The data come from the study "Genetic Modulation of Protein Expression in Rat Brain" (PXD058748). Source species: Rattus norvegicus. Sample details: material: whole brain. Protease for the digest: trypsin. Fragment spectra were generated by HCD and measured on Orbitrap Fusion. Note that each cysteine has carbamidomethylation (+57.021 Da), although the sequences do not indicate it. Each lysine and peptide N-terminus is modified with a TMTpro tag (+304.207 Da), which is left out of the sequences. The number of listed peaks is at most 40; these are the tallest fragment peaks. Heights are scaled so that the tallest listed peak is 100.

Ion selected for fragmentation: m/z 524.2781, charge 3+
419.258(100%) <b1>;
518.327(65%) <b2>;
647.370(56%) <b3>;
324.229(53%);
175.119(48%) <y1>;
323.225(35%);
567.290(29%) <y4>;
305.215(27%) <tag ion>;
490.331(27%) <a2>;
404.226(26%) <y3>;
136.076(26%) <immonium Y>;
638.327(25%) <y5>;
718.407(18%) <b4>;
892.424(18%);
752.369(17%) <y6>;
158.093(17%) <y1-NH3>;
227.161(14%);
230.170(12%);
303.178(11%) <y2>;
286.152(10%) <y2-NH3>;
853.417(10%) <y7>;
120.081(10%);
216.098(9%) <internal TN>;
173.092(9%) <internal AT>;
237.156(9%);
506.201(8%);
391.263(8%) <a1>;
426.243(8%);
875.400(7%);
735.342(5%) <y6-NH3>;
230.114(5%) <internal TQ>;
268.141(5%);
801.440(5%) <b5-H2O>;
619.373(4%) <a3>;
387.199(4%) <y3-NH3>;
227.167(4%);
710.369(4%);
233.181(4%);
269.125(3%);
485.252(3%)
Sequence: NVEATNAYTQR 99%
PTMs: only the fixed ones
Elemental formula: C60[13C]7H108N18[15N]2O23
Theoretical neutral mass: 1569.8072 Da
Error: +3.4 ppm
Explained intensity: 74%
Backbone bonds with an ion: 10 of 10
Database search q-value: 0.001
Species: Rattus norvegicus
Measured neutral mass: 1569.812 Da
Order not fixed by the main ion series: none